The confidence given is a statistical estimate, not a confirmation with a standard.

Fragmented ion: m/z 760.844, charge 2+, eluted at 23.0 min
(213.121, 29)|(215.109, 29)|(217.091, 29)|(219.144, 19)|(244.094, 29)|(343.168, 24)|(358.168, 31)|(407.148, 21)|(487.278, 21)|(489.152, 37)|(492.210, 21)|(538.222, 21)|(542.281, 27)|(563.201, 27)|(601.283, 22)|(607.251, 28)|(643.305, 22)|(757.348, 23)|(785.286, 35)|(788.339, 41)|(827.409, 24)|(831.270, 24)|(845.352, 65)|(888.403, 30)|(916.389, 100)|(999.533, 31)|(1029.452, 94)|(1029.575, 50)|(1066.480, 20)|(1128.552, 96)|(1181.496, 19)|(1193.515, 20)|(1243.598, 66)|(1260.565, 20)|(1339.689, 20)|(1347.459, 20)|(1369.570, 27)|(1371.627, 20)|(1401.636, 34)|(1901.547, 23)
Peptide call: DEAATHYGAIVDQM
Conf.: firm
Alternative assignments: none in contention
Explained intensity: 46%
Backbone bonds with an ion: 7 of 13
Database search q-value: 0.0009
Species: Homo sapiens
Precursor neutral mass: 1519.673 Da
Order taken from the database: D1-Y7
Ions assigned: 217.09 -> a2+; 343.17 -> int(VDQ); 492.21 -> y4+; 607.25 -> b6-H2O+; 788.34 -> b7+; 845.35 -> b8+; 888.40 -> a9+; 916.39 -> b9+; 1029.45 -> b10+; 1128.55 -> b11+; 1243.60 -> b12+; 1371.63 -> b13+

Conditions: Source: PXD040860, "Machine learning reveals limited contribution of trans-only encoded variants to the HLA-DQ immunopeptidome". The sample was obtained from Homo sapiens. Experimental condition: run type: fraction series; strain: IHW09063; material: HLA-homozygous B lymphoblastoid cells; medium: RPMI with 15% fetal bovine serum and sodium pyruvate; extract: HLA-DQ-bound peptides (SPVL3 antibody affinity eluate); fraction: RP-HPLC fraction 20. Which protease was used? None; the peptides were measured undigested. MS/MS acquired on TripleTOF 5600.